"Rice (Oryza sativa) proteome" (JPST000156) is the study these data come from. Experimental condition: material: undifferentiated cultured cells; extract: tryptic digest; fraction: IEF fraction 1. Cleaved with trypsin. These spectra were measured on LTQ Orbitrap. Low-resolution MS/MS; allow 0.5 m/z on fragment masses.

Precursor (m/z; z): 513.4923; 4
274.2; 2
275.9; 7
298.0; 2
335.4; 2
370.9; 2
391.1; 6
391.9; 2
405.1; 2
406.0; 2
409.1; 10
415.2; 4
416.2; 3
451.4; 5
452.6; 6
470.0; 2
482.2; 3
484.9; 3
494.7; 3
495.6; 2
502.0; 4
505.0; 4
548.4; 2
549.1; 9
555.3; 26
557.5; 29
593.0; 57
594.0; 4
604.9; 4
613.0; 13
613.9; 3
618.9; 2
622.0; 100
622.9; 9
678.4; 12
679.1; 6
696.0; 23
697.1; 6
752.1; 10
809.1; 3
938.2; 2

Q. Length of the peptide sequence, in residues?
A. Residue count: 17.

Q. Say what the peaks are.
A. y8^2 = 451.4, y10^2 = 557.5, y11^2 = 622.0, y12^2 = 678.4, y12^3 = 452.6, y13^2 = 752.1, y14^3 = 555.3, y15^3 = 593.0, b2 = 275.9, b4 = 549.1, b5 = 696.0, b6 = 809.1, b7 = 938.2, y11-18^3 or y11-17^3 = 409.1, y11-18^2 or y11-17^2 = 613.0, b5 iso1 = 697.1

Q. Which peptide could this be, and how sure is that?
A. {"DC[+57.0215]LC[+57.0215]FIEVIAHKDDTSK": "secure"}

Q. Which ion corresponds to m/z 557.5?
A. The signal at m/z 557.5 corresponds to y10^2, namely the last 10 residues (VIAHKDDTSK), charge 2+.

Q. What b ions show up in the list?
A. b2, b4, b5, b6 and b7.

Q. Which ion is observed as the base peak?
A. The ion y11^2 accounts for m/z 622.0: the last 11 residues (EVIAHKDDTSK), charge 2+.

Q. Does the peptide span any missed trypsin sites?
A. missed=1; after K12.